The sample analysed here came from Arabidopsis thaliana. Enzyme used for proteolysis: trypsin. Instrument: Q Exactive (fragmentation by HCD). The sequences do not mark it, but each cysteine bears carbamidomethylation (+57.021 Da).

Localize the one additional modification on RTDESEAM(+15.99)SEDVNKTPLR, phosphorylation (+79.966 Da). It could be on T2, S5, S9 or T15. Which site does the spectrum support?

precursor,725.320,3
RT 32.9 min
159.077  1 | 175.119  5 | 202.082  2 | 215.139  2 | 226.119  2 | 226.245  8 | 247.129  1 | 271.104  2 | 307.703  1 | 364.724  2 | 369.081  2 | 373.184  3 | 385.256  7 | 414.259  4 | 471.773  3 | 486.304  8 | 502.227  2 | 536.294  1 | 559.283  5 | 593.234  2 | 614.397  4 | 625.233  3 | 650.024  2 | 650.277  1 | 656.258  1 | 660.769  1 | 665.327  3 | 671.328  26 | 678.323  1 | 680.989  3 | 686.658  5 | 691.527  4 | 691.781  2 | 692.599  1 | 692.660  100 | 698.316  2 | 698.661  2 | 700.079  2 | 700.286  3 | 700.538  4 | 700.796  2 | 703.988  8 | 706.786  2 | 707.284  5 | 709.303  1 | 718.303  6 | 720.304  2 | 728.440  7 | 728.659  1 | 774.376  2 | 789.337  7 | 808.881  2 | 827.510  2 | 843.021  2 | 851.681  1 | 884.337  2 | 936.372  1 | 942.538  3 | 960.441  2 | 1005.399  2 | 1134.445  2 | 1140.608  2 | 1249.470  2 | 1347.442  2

b6+ at 718.303, b7+ at 789.337 and b8+ at 936.372 can be matched with the modification on S9, but not with it on S5. The observation of y7++ at 414.259, y4+ at 486.304 and y6+ at 728.440 is consistent with S9 and inconsistent with T15. A fit to b3+ at 373.184, b6+ at 718.303 and b7+ at 789.337 is obtained with S9 and not with T2. The site is S9: RTDESEAM(+15.99)S(+79.97)EDVNKTPLR.

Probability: 99%
Assigned peaks: y1+ 175.12; y3+ 385.26; y4+ 486.30; y5+ 614.40; y5++ 307.70; y6+ 728.44; y6++ 364.72; y7+ 827.51; y7++ 414.26; y8+ 942.54; y8++ 471.77; y9++ 536.29; b3+ 373.18; b4+ 502.23; b6+ 718.30; b7+ 789.34; b8+ 936.37; b11+ 1347.44; y10-H3PO4+ 1140.61; y17-H3PO4++ 960.44; b6-H2O+ 700.29; b9-H3PO4+ 1005.40; b10-H3PO4+ 1134.45; b11-H3PO4+ 1249.47; b11-H3PO4++ 625.23; precursor-H3PO4+++ 692.66; precursor-CH4SO+++ 703.99